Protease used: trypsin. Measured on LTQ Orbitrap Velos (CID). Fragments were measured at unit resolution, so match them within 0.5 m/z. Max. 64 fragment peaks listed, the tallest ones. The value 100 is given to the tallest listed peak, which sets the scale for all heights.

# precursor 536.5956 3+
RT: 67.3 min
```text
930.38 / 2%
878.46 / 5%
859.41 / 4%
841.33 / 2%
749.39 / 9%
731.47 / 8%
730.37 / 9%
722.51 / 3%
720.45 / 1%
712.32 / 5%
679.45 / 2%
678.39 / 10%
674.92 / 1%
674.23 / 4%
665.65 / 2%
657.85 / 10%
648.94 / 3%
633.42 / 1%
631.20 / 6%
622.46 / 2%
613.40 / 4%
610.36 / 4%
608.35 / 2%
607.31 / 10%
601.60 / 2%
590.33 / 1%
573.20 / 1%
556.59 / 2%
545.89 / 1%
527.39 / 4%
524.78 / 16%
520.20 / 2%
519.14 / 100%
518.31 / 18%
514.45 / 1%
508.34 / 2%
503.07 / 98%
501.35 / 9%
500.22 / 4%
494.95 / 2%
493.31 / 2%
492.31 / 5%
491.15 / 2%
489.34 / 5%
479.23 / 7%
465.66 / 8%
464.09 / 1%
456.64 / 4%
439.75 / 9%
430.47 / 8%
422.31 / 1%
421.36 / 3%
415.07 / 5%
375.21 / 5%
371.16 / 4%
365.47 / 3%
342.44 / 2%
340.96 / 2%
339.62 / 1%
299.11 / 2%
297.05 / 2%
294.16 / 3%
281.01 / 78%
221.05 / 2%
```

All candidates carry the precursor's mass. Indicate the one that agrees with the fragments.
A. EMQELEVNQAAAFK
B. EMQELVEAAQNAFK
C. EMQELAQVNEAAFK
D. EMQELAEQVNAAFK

Answer: B, EMQELVEAAQNAFK. b and y ions with a match: 11 for A, 19 for B, 9 for C and 9 for D.

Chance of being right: 99%
Fragment assignments: y2 (294.16) | y4 (479.23) | y5 (607.31) | y6 (678.39) | y7 (749.39) | y7²⁺ (375.21) | y8 (878.46) | y8²⁺ (439.75) | y9²⁺ (489.34) | y11²⁺ (610.36) | b4 (518.31) | b5 (631.20) | b6 (730.37) | b7 (859.41) | b8 (930.38) | b8²⁺ (465.66) | b9²⁺ (501.35) | b12²⁺ (657.85) | b3-H2O (371.16) | b4-H2O (500.22) | b6-H2O (712.32) | b9-H2O²⁺ (492.31) | b12-H2O²⁺ (648.94) | y5 13C (608.35) | y6 13C (679.45)